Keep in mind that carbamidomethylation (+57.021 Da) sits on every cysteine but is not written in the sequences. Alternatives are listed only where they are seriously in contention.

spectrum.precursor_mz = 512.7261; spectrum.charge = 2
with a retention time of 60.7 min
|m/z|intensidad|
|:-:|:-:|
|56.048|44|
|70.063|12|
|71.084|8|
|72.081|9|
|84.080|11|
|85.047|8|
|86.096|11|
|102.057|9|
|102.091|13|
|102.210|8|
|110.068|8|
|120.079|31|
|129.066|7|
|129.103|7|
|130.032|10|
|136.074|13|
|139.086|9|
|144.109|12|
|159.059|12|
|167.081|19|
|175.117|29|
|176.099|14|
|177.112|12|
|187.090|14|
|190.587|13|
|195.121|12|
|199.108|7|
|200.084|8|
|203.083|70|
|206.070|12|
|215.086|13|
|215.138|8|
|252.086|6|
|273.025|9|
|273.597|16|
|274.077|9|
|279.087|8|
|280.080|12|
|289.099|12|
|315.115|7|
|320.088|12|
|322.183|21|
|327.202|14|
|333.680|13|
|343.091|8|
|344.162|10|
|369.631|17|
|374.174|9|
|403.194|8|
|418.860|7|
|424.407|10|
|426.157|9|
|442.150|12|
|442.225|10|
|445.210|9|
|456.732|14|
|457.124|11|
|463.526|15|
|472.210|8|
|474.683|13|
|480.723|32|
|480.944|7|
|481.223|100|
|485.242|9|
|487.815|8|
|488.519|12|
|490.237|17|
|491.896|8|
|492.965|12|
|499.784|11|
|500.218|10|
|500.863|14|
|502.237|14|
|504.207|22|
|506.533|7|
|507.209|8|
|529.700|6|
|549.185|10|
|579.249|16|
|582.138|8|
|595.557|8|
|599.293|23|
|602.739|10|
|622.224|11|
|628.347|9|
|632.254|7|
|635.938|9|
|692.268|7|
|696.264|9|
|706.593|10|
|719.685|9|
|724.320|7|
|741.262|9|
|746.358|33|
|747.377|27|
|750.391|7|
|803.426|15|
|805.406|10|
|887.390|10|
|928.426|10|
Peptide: M[Oxidation]MFNYFR (confidence 65%); else MM[Oxidation]FNYFR (confidence 25%)
Protein match: NADH dehydrogenase, subunit CD (Ubiquinone) (nuoCD, I3R386)
Matched peaks (first sequence):
| m/z | ion |
|---|---|
| 175.117 | y1 |
| 322.183 | y2 |
| 485.242 | y3 |
| 599.293 | y4 |
| 746.358 | y5 |
| 279.087 | b2 |
| 426.157 | b3 |
| 215.086 | b2-CH4SO |
| 480.723 | precursor-CH4SO++ |
| 504.207 | precursor-NH3++ |
| 120.079 | imm(F) |
| 136.074 | imm(Y) |

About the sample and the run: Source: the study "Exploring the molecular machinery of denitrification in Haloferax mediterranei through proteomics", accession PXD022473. Organism: Haloferax mediterranei ATCC 33500. The sample: strain: R-4 (ATCC 33500); material: membrane fraction (detergent micelles); genotype: wild type; treatment: anaerobic with 50 mM nitrate (denitrifying); time: 6 days anaerobic incubation; medium: 20% salt water with 0.5% yeast extract; extract: Triton X-100 solubilised membrane proteins; method: reversed-phase peptide LC, positive ESI QTOF, Auto MS/MS. Cleaved with trypsin. MS/MS fragmentation: CID.